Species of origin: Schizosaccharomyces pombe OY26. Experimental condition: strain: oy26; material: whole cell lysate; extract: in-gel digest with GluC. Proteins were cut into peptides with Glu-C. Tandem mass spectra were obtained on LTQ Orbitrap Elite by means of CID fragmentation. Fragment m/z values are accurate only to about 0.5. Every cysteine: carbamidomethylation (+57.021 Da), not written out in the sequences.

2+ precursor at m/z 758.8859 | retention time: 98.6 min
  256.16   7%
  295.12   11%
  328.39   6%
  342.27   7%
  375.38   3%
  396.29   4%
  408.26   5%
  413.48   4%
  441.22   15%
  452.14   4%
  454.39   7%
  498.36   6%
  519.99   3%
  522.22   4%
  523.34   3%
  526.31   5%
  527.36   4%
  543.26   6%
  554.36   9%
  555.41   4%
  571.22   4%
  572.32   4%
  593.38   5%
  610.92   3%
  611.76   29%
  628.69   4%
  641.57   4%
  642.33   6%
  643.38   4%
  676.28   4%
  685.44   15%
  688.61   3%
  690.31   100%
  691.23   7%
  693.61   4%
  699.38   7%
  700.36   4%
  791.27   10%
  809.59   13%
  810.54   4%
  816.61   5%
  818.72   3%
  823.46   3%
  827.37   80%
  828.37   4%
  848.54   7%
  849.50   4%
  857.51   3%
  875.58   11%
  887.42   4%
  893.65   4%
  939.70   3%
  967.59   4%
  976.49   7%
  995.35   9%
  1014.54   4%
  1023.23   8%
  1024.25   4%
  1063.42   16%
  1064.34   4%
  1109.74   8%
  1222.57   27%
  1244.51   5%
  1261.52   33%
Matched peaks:
295.12  y2
408.26  y3
522.22  y4
593.38  y5
690.31  y6
875.58  y8
976.49  y9
1063.42  y10
1261.52  y12
256.16  b3
454.39  b5
642.33  b7
699.38  b8
827.37  b9
995.35  b11
1109.74  b12
1222.57  b13
857.51  y8-18
1244.51  y12-17
809.59  b9-18
691.23  y6 isotope
700.36  b8 isotope
828.37  b9 isotope
1064.34  y10 isotope
Sequence: ALAPTSTGQPANLFE [firm, 99%]
Molecular formula: C67H105N17O23 | Error: +0.2 ppm | Matched intensity: 63% | Bond coverage: 10 of 14 | Protein match: UV excision repair protein rhp23 (rhp23, O74803) | Position in protein: 211-225 | Order not fixed by the main ion series: A1-A3, P4-T5, F14-E15